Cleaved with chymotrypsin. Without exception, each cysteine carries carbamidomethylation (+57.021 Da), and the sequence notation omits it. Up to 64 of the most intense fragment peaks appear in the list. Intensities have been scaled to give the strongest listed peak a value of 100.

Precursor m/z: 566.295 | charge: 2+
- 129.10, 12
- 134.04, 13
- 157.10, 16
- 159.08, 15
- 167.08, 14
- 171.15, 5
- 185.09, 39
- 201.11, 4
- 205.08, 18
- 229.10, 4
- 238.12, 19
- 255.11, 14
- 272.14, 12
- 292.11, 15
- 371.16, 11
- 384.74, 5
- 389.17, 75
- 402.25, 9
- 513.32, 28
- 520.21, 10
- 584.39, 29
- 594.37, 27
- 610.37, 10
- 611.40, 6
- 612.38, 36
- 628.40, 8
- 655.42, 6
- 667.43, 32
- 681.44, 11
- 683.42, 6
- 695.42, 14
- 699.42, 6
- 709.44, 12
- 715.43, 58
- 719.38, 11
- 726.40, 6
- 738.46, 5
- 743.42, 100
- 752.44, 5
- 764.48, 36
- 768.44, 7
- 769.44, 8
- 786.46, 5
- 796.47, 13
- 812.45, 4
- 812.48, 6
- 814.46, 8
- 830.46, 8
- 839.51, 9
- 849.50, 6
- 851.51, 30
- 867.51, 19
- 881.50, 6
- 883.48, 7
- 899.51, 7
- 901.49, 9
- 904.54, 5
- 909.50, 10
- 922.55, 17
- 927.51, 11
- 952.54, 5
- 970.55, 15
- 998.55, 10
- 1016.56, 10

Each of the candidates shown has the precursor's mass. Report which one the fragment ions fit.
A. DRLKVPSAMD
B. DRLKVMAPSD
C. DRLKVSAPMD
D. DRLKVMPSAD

DRLKVMPSAD (D). The b and y ion matches total 10 for A, 10 for B, 9 for C and 12 for D.

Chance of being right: 0.99
Matched peaks: {"134.04": "y1", "157.10": "internal PS-28", "159.08": "internal SA", "167.08": "internal PS-18", "185.09": "internal PS", "201.11": "internal MP-28", "205.08": "y2", "229.10": "internal MP", "255.11": "b2-17", "272.14": "b2", "292.11": "y3", "371.16": "y4-18", "389.17": "y4", "513.32": "b4", "520.21": "y5", "584.39": "a5", "594.37": "b5-18", "612.38": "b5", "715.43": "a6", "726.40": "b6-17", "743.42": "b6", "899.51": "a8", "909.50": "b8-18", "927.51": "b8", "970.55": "a9", "998.55": "b9", "1016.56": "y9"}